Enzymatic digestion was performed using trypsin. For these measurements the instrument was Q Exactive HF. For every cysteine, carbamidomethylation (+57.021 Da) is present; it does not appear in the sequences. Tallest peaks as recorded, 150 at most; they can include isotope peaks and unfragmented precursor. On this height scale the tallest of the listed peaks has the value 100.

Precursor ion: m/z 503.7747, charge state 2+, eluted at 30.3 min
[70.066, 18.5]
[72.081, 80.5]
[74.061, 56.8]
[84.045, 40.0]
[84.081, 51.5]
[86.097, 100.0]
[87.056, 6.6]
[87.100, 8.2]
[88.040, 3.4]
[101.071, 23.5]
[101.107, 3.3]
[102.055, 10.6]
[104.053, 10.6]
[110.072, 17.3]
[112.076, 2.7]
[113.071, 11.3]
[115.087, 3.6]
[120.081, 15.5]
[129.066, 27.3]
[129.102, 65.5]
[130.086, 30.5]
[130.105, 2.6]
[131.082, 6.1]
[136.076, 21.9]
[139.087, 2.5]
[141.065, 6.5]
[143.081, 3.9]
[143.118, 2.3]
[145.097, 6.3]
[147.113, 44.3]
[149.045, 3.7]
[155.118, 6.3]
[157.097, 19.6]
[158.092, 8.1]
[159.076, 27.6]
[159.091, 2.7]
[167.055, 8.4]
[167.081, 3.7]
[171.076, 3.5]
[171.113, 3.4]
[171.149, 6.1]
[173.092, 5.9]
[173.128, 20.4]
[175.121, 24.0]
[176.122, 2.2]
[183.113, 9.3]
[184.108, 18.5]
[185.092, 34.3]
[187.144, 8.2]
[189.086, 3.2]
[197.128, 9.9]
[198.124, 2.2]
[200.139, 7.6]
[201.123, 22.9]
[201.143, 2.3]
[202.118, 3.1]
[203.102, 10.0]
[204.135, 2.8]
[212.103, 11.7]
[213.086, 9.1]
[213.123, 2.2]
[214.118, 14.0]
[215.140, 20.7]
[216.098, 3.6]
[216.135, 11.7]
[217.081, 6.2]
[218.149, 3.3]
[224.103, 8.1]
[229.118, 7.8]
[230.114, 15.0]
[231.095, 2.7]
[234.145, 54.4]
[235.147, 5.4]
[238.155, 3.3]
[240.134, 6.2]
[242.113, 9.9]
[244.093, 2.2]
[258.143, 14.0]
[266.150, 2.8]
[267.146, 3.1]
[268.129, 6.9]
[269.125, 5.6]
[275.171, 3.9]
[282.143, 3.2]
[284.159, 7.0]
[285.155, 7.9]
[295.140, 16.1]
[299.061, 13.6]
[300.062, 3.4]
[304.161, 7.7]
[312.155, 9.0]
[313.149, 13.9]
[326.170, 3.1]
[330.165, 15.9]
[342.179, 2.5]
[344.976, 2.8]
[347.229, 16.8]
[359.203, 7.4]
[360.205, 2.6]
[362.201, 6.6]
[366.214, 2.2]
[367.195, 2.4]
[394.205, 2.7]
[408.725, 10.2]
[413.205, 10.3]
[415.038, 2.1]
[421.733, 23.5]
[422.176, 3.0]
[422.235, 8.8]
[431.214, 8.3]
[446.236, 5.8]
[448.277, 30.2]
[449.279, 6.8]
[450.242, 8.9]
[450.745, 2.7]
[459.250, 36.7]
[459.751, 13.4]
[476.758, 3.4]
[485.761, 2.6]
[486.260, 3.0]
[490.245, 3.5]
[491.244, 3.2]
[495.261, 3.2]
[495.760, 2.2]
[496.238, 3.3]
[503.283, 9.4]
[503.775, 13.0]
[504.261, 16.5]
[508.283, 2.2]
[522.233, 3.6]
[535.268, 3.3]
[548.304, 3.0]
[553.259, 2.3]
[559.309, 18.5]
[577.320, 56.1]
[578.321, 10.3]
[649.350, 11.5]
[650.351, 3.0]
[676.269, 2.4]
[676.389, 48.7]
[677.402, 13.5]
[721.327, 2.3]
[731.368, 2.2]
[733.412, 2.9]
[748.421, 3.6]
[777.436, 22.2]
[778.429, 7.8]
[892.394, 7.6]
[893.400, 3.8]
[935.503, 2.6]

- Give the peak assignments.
  147.11 y1
234.15 y2
347.23 y3
448.28 y4
577.32 y5
676.39 y6
777.44 y7
935.50 y9
129.07 b2
230.11 b3
129.10 y1-H2O
130.09 y1-NH3
216.14 y2-H2O
559.31 y5-H2O
459.25 y9-H2O 2+
212.10 b3-H2O
313.15 b4-H2O
101.07 a2
202.12 a3
495.26 p-NH3 2+
503.78 p 2+
312.16 internal TVE-H2O
330.17 internal TVE
431.21 internal TTVE
72.08 Imm-V
74.06 Imm-T
84.05 Imm-E-H2O
84.08 Imm-K-NH3
86.10 Imm-L/I
101.11 Imm-K
102.06 Imm-E
87.10 Imm-L/I isotope
130.11 y1-H2O isotope
235.15 y2 isotope
449.28 y4 isotope
459.75 y9-H2O 2+ isotope
495.76 p-NH3 2+ isotope
578.32 y5 isotope

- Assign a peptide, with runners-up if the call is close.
  AGTTVETLSK (99%)

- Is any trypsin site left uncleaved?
  None present.

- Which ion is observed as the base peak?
  That peak, m/z 86.097, is Imm-L/I: the immonium ion of leucine or isoleucine.

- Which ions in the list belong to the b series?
  b2 and b3.